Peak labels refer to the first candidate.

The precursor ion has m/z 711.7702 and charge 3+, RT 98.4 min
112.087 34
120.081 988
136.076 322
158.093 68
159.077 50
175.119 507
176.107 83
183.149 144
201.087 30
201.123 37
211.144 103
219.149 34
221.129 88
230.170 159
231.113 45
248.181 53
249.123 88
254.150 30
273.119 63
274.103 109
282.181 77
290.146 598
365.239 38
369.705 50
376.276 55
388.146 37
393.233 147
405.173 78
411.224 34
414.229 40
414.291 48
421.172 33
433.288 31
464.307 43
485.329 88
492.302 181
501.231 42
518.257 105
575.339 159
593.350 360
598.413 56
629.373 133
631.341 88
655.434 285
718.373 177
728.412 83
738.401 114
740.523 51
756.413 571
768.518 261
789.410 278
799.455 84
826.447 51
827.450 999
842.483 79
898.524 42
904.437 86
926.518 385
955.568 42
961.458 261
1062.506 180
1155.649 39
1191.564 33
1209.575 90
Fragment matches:
imm(R-17): 112.087
y(1)-17: 158.093
y(1): 175.119
cleaved tag: 230.170
b(2): 414.291
b(3): 485.329
b(4): 598.413
y(7): 629.373
b(5): 655.434
a(6): 740.523
b(6): 768.518
y(9): 842.483
y(10): 955.568
y(12): 1155.649
Match: (tmt)-ALALGLPIAELNVGGGLGIR, probability 0.99
Mods: a TMT 6/10/11-plex tag on the N-terminus
Molecular formula: C94[13C]4H170N25[15N]O26
Mass error: +0.2 ppm
Intensity explained: 19%
Bonds covered: 10 of 19
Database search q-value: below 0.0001
Source protein: Diaminopimelate decarboxylase (lysA, Q31RM5)
Protein positions: 259-278
Taxon: Synechococcus elongatus
Order not fixed by the main ion series: A1-L2, P7-I8, A9-E10, N12-V13, G14-I19
Looks chimeric with: (tmt)-YVTYAVFTGDASILDDR, charge 3, m/z 712.37; its peaks: y(2) 290.146, y(3) 405.173, b(2) 492.302, y(4) 518.257, b(3) 593.350, y(5) 631.341, y(6) 718.373, b(4) 756.413, y(7) 789.410, b(5) 827.450, y(8) 904.437, b(6) 926.518, y(9) 961.458, y(10) 1062.506, y(11) 1209.575

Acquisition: Species sampled: Synechococcus elongatus PCC 7942 = FACHB-805. Protein pellets digested with trypsin in ammonium bicarbonate/trifluoroethanol after TCEP/iodoacetamide; C18 StageTip cleanup; TMT labelling, pooled, SepPak cleanup; nanoLC C18 125 min gradient; Q Exactive HF-X, top-10 HCD. The digest was prepared with trypsin.